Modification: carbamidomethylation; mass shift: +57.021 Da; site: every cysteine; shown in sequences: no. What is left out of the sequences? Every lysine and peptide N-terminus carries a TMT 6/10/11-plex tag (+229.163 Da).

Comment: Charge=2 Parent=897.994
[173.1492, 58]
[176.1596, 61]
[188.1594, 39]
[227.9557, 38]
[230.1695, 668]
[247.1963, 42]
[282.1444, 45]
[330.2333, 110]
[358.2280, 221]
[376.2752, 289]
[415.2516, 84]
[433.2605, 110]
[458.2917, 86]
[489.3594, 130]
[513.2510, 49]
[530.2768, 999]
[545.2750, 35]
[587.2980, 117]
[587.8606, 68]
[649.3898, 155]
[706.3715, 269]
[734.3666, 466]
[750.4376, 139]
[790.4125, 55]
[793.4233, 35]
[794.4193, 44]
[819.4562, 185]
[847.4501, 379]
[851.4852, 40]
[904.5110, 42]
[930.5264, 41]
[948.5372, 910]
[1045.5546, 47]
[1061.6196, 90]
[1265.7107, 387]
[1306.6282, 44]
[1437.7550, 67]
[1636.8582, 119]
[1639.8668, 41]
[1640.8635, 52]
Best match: QGN[Deamidated]GFIPTTCLK (prob. 99%)
PTMs: deamidation on N3 | Chemical formula: C74[13C]8H133N17[15N]2O23S | Calculated monoisotopic mass: 1793.9752 Da | Share of listed intensity explained: 86% | Bonds covered: 11 of 11 | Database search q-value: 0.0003 | Observed mass: 1793.973 Da | Stretches of unproven order: none
Fragment matches: 376.2752 is y1; 489.3594 is y2; 649.3898 is y3; 750.4376 is y4; 851.4852 is y5; 948.5372 is y6; 1061.6196 is y7; 1265.7107 is y9; 1437.7550 is y11; 358.2280 is b1; 415.2516 is b2; 530.2768 is b3; 587.2980 is b4; 734.3666 is b5; 847.4501 is b6; 1045.5546 is b8; 1306.6282 is b10; 930.5264 is y6-18; 513.2510 is b3-17; 330.2333 is a1; 706.3715 is a5; 819.4562 is a6; 230.1695 is tag ion

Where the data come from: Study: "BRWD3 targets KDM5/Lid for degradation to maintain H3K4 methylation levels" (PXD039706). The material is from Drosophila melanogaster. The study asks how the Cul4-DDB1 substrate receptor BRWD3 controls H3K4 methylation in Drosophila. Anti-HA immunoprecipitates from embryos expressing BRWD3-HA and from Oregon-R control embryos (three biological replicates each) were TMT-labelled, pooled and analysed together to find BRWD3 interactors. enzyme=trypsin. Mass spectrometer Orbitrap Fusion, fragmentation HCD.